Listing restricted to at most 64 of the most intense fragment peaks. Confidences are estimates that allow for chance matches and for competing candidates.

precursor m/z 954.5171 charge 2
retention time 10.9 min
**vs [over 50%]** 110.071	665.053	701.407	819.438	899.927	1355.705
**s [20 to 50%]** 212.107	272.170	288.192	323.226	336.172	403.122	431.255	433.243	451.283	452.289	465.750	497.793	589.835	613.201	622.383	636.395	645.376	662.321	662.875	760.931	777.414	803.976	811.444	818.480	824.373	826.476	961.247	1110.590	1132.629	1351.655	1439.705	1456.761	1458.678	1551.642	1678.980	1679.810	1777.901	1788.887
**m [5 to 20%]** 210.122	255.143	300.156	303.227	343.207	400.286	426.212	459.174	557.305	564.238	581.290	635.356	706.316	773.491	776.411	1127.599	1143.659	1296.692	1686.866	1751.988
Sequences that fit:
#1 (+304.21)-FTPNPSAIFQASAPR (highly likely, 90%)
Modified residues: a TMTpro tag on the N-terminus; Molecular formula: C81[13C]7H135N21[15N]2O24; From protein: MAP6 domain-containing protein 1 (MAP6D1, Q9H9H5); Location: 181-195; Protein's organism: Homo sapiens; Neutral mass: 1907.020 Da
Peak assignments: 1355.705 y13 | 1132.629 b8 | 452.289 b1 | 1456.761 y14 | 272.170 y2 | 1439.705 y14-NH3 | 622.383 a3 | 255.143 y2-NH3 | 776.411 y7 | 1127.599 y11-NH3 | 343.207 y3

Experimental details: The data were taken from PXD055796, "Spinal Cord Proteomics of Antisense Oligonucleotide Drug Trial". organism=Homo sapiens. The sample: run type: fraction series; material: spinal cord tissue; extract: high-pH reversed-phase peptide fraction; fraction: 25. The protease here was trypsin. The fragmentation method was HCD, and the measurements were made on Orbitrap Astral.